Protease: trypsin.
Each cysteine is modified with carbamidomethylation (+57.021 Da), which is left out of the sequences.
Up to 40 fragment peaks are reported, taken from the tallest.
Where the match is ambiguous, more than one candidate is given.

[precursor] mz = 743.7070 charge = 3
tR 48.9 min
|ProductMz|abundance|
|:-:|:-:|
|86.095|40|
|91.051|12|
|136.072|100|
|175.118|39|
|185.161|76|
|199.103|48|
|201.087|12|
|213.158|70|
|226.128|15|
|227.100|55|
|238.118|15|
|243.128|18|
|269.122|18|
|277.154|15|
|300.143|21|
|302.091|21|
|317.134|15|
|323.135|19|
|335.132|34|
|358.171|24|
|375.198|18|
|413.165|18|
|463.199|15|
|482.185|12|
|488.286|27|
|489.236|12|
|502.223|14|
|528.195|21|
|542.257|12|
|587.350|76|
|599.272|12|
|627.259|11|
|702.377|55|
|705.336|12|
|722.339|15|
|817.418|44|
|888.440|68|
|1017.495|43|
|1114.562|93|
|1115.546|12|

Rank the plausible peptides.
LVLEGANGPTYPEADDVLAER (confidence 99%)

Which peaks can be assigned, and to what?
86.10  imm L/I
175.12  y1
185.16  a2
199.10  internal-PT
201.09  internal-EA
213.16  b2
227.10  internal-PE
269.12  internal-NGP
358.17  y3-NH3
375.20  y3
413.17  internal-PEAD
488.29  y4
528.20  internal-PEADD
587.35  y5
627.26  internal-PEADDV
702.38  y6
817.42  y7
888.44  y8
1017.50  y9
1114.56  y10
1115.55  b11

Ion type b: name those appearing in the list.
b2 and b11.

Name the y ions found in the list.
y1, y3, y4, y5, y6, y7, y8, y9 and y10.

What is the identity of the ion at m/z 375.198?
m/z 375.198 is identified as y3, representing the last 3 residues (AER), charge 1+.